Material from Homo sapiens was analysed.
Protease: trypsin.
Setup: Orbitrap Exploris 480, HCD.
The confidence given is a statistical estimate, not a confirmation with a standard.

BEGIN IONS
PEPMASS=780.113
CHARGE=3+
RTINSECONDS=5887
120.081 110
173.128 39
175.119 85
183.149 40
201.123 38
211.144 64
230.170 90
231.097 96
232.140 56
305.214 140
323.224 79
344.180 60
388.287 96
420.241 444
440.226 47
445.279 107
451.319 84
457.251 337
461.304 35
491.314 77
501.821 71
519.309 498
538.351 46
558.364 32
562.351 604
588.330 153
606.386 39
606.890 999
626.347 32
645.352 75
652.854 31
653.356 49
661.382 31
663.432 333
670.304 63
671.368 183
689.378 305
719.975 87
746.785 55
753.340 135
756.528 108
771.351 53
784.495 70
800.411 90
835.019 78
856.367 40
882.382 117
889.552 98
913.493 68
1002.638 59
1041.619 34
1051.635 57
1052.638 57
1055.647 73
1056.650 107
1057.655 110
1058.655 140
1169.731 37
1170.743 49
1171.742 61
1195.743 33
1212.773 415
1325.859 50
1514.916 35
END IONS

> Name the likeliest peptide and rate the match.
1) (+304.21)-DVC(+47.98)TELLPLIK(+304.21)PQGR, probable, 90%

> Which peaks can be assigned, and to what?
175.12: y1, 183.15: internal LP-CO, 211.14: internal LP, 231.10: internal TE, 232.14: y2, 305.21: cleaved tag, 344.18: internal TEL, 420.24: b1, 440.23: y4-NH3, 445.28: y5++, 457.25: y4, 491.31: a2, 501.82: y6++, 519.31: b2, 558.36: y7++, 606.89: y8++, 663.43: y9++, 670.30: b3, 719.98: y10++, 753.34: b4-H2O, 756.53: internal PLIK(+304.21), 771.35: b4, 784.50: y11++, 835.02: y12++, 882.38: b5-H2O, 889.55: y5, 1002.64: y6, 1195.74: y8-NH3, 1212.77: y8, 1325.86: y9

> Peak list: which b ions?
b1, b2, b3 and b4.

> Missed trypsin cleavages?
No site was missed.

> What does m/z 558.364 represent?
For m/z 558.364, the assignment is y7++: the last 7 residues (LIKPQGR), charge 2+.

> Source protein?
Carbonyl reductase [NADPH] 1 (CBR1, P16152), residues 120 to 134.